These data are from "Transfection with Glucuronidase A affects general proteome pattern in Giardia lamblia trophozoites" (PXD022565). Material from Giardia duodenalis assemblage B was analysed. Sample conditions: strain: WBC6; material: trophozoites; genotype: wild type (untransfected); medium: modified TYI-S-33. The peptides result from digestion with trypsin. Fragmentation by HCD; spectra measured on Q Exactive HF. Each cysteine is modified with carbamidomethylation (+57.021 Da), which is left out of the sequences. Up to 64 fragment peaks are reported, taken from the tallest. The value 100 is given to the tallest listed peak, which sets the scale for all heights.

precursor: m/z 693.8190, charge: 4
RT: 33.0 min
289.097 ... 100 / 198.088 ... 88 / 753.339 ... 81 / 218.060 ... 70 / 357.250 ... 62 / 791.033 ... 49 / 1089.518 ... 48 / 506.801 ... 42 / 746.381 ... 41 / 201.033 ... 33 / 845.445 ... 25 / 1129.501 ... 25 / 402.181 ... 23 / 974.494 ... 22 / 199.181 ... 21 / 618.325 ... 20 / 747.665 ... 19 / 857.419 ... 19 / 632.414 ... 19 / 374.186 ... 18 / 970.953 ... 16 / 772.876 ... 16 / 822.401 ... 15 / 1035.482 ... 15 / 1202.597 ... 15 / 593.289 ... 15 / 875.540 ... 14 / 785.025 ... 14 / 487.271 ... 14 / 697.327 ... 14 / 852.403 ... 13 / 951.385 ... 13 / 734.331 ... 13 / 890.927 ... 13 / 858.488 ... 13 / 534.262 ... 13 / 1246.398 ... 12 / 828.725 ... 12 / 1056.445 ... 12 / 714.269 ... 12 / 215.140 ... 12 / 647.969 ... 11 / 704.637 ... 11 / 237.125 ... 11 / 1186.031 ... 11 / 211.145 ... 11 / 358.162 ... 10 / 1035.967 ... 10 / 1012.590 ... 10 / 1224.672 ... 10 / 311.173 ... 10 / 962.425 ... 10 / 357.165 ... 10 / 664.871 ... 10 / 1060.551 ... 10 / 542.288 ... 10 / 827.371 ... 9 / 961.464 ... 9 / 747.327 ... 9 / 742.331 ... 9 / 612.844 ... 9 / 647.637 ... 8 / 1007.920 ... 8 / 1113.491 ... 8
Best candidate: GCALLGMECHVCCPDHKDFKPIK (confidence 99%)
Modifications: only the fixed ones
Molecular formula: C117H186N34O34S5
Error: -0.2 ppm
Matched intensity: 52%
Cleavages seen: 15 of 22
Source protein: ornithine carbamoyltransferase (QR46_4600, A0A132NMX2)
Identified fragments: 211.145 -> int. PI, 218.060 -> b2, 289.097 -> b3, 357.250 -> y3, 374.186 -> a4, 402.181 -> b4, 506.801 -> y8²⁺, 612.844 -> y10²⁺, 632.414 -> y5, 647.637 -> y15³⁺, 647.969 -> y15³⁺+i, 734.331 -> y17³⁺, 753.339 -> y18³⁺, 772.876 -> y12²⁺, 791.033 -> y19³⁺, 822.401 -> y13²⁺, 828.725 -> y20³⁺, 852.403 -> y21³⁺, 875.540 -> y7, 890.927 -> y14²⁺, 962.425 -> y15-NH3²⁺, 970.953 -> y15²⁺, 1012.590 -> y8, 1035.482 -> y16²⁺, 1129.501 -> y18²⁺, 1186.031 -> y19²⁺, 1224.672 -> y10